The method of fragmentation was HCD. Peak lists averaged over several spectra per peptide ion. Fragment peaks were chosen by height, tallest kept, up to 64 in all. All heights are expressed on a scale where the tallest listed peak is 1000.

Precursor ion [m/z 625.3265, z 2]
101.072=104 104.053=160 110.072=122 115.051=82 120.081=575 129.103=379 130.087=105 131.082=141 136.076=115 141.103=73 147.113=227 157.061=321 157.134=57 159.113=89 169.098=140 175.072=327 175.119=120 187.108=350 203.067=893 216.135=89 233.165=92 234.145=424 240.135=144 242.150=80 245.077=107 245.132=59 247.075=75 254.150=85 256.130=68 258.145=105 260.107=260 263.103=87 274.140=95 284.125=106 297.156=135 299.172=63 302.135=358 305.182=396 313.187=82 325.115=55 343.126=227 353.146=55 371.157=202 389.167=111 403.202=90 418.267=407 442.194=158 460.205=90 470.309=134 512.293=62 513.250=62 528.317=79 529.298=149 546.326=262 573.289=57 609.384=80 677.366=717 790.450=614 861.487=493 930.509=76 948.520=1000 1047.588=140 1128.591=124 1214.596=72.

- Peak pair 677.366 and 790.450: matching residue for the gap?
  The step is 113.084; leucine or isoleucine (L/I) has residue mass 113.084 and matches it.

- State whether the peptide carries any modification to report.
  No reportable modification.

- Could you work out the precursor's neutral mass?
  The neutral mass is 1248.638 Da, from (m/z − 1.00728) × 2.

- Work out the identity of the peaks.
  147.11 y1; 234.15 y2; 305.18 y3; 418.27 y4; 546.33 y5; 677.37 y6; 790.45 y7; 861.49 y8; 948.52 y9; 1047.59 y10; 203.07 b2; 302.14 b3; 389.17 b4; 460.21 b5; 573.29 b6; 129.10 y1-H2O; 130.09 y1-NH3; 216.14 y2-H2O; 528.32 y5-H2O; 529.30 y5-NH3; 930.51 y9-H2O; 284.13 b3-H2O; 371.16 b4-H2O; 442.19 b5-H2O; 175.07 a2; 274.14 a3; 159.11 int VS-CO; 169.10 int VS-H2O; 187.11 int VS; 240.14 int VSA-H2O; 242.15 int QL; 245.13 int LM; 258.15 int VSA; 260.11 int MQ; 313.19 int QLA; 403.20 int SALM; 101.07 immonium Q; 104.05 immonium M

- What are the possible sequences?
  SDVSALMQLASK, probability 99%

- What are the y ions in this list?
  y1, y2, y3, y4, y5, y6, y7, y8, y9 and y10.